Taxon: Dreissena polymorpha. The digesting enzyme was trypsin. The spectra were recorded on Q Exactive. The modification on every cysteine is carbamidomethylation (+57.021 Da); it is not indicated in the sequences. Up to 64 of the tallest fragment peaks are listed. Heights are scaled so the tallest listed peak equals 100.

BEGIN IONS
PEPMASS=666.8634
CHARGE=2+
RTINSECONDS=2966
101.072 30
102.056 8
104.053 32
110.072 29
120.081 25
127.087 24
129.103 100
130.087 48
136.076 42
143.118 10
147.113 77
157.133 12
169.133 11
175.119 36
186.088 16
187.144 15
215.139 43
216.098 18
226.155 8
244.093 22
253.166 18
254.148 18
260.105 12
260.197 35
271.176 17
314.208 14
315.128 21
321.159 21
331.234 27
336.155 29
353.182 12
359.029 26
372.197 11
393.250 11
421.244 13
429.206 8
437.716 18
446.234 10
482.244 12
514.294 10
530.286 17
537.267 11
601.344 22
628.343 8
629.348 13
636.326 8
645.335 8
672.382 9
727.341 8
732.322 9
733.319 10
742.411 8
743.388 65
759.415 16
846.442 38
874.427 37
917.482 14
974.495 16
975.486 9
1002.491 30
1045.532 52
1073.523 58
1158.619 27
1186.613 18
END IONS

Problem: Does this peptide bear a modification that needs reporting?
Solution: No, none to report.

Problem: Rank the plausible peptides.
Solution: LRMEVNMQALK
Confidence: 0.99

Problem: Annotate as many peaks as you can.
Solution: 101.072 (imm(Q)), 102.056 (imm(E)), 104.053 (imm(M)), 129.103 (y(1)-H2O+), 130.087 (y(1)-NH3+), 147.113 (y(1)+), 253.166 (b(2)-NH3+), 260.105 (MQ internal), 260.197 (y(2)+), 314.208 (y(3)-NH3+), 331.234 (y(3)+), 372.197 (b(6)++), 429.206 (b(7)-NH3++), 437.716 (b(7)++), 537.267 (b(9)++), 629.348 (b(5)+), 743.388 (b(6)+), 874.427 (b(7)+), 974.495 (a(8)+), 1002.491 (b(8)+), 1045.532 (y(9)-H2O+), 1073.523 (b(9)+), 1158.619 (a(10)+), 1186.613 (b(10)+)

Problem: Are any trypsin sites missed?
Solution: Yes, 1; the enzyme did not cut after R2.

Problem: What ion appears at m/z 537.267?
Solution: Ion b(9)++ is the peak at m/z 537.267: the first 9 residues (LRMEVNMQA), charge 2+.